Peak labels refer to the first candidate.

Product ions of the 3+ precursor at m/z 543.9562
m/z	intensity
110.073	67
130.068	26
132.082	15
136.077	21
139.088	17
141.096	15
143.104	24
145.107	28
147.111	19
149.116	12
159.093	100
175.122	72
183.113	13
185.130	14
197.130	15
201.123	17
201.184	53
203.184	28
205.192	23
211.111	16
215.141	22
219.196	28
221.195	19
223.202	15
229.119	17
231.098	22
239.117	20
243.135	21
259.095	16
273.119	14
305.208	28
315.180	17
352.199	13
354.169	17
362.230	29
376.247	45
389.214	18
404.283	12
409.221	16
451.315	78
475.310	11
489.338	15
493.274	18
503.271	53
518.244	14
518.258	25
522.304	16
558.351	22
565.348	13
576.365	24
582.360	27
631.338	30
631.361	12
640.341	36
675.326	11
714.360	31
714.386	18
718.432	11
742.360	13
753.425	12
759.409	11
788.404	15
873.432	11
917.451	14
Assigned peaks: 175.122 is y1, 110.073 is imm(H), 376.247 is b1, 305.208 is intact tag, 576.365 is b3, 558.351 is b3-H2O, 788.404 is y6, 489.338 is b2, 917.451 is y7, 675.326 is y5
Candidate peptides:
1. [+304.2054]-ALSHEIEELER, 90%
PTMs: an iTRAQ 8-plex tag on the N-terminus; Molecular formula: C63[13C]7H116N19[15N]O24; Precursor error: -12.8 ppm; Bond coverage: 7 of 10; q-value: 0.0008; Protein: Structural maintenance of chromosomes protein (SMC2, A0ABI7WPC4); Residues: 276-286; Species: Felis catus; Neutral mass: 1628.847 Da; Stretches of unproven order: E7-E10

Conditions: Taxonomy: Felis catus. Sample conditions: time: 7 days post-infection. Digested with trypsin. Spectra from TripleTOF 5600.